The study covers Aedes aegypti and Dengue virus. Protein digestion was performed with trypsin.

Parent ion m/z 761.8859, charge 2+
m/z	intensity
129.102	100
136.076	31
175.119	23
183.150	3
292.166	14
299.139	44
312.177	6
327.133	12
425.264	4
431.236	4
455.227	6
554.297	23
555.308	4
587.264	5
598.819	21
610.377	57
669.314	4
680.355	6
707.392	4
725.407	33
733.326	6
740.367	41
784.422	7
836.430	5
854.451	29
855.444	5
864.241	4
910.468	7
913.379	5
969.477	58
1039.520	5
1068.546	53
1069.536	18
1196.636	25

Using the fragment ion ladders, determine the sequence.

Precursor m/z = 761.8859, charge = 2+, neutral mass = 1521.757 Da.

y ions read from the C-terminal end; the starting point is water plus a proton (19.018):
y1 175.119: +156.101 = R
y2 312.177: +137.058 = H
y3 425.264: +113.087 = L/I
y5 610.377: +185.113 = a gap that may be G + K (this step gives no order)
y6 725.407: +115.030 = a mass that would fit D
y7 854.451: +129.044 = E
y8 969.477: +115.026 = D
y9 1068.546: +99.069 = V
y10 1196.636: +128.090 = K
Taking the last y ion from MH+ leaves 326.13 = a mass that would fit Y + Y

b ions in order from the N-terminus, measured from a proton (1.007):
b2 327.133: +326.126 = a mass that would fit Y + Y
b3 455.227: +128.094 = K
b4 554.297: +99.070 = V
b5 669.314: +115.017 = D
b7 913.379: +244.065 = a gap that may be D + E (this step gives no order)

These steps get as far as <gap 326.126>KVDE<gap 115.030><gap 185.113>LHR, leaving the gaps open. I and L are not distinguished.

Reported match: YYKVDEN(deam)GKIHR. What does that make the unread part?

Gap 326.126 -> YY (326.127)
Gap 115.030 -> N(deam) (115.027)
Gap 185.113 -> GK (185.116)
Total: 1521.758 Da calculated, 1521.757 Da from the precursor.

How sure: secure, 99%
Explained peaks:
m/z 175.12: y1
m/z 312.18: y2
m/z 425.26: y3
m/z 610.38: y5
m/z 725.41: y6
m/z 854.45: y7
m/z 969.48: y8
m/z 1068.55: y9
m/z 1196.64: y10
m/z 598.82: y10 2+
m/z 680.36: y11 2+
m/z 327.13: b2
m/z 455.23: b3
m/z 554.30: b4
m/z 669.31: b5
m/z 913.38: b7
m/z 836.43: y7-H2O
m/z 299.14: a2
m/z 292.17: YK internal
m/z 136.08: Y immonium